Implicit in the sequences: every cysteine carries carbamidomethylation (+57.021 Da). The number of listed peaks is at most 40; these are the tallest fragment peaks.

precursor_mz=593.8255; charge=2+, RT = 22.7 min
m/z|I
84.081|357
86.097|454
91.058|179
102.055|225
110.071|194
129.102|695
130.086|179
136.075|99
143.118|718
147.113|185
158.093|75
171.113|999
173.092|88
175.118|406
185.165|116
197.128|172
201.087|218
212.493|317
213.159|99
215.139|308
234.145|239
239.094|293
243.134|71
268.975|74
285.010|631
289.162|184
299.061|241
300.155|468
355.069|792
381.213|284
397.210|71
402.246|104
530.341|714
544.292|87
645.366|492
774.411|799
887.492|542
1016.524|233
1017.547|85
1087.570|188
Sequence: VAEIEDKINR - 50%; or VAELEDKINR - 50%
I/L variants: identical fragment masses.
Measured neutral mass: 1185.636 Da
Fragment assignments for the first candidate:
ion	m/z
imm K-NH3	84.08
imm L/I	86.10
imm E	102.06
a2	143.12
y1-NH3	158.09
b2	171.11
int(AE-CO)	173.09
y1	175.12
int(AE)	201.09
int(EI-CO)	215.14
int(EI)	243.13
y2	289.16
b3	300.16
y3	402.25
y4	530.34
y9++	544.29
y5	645.37
y6	774.41
y7	887.49
y8	1016.52
y9	1087.57

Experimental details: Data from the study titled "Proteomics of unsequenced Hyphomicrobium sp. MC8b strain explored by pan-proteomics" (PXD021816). The sample analysed here came from Hyphomicrobium sp. MC8b. Differential label-free shotgun proteomics of the unsequenced dichloromethane-degrading bacterium Hyphomicrobium sp. MC8b grown with dichloromethane or methanol as sole carbon source (five biological replicates each in the study), searched against a pan-proteome database of 13 Hyphomicrobium genomes. The aim was to identify proteins needed for dichloromethane degradation, notably the DcmA dehalogenase. Conditions of this sample: strain: MC8b; material: cells; medium: mineral minimal medium; time: exponential phase; genome: PRJEB40967. Peptides were produced with trypsin as the protease. MS/MS acquired on Q Exactive HF.